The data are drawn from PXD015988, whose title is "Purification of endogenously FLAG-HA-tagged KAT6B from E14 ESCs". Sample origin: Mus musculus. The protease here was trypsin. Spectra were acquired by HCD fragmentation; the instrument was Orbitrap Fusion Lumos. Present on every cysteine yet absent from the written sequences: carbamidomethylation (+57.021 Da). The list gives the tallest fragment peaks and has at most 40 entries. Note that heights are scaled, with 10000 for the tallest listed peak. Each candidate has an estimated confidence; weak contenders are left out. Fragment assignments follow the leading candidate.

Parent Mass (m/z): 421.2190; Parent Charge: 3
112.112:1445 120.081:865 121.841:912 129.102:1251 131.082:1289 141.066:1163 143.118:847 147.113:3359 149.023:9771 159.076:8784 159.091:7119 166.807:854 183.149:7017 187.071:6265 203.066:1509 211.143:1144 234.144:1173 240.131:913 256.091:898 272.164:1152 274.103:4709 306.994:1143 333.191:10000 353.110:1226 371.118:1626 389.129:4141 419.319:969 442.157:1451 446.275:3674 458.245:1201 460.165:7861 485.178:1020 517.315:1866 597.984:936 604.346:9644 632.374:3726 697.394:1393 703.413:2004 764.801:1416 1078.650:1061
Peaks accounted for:
147.11  y1 +K
333.19  y2 +W
446.28  y3 +I
517.32  y4 +A
604.35  y5 +S
703.41  y6 +V
187.07  b2 +DA
274.10  b3 +S
389.13  b4 +D
460.17  b5 +A
129.10  y1-H2O
256.09  b3-H2O
371.12  b4-H2O
442.16  b5-H2O
159.08  a2
203.07  internal-SD
159.09  imm(W)
Putative peptide: DASDAVVSAIWK [near certain, 99%]
Modifications: none
Explained intensity: 64%
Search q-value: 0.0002
Protein: Telomere-associated protein RIF1 (Rif1, Q6PR54)
Residues: 488-499
Protein's organism: Mus musculus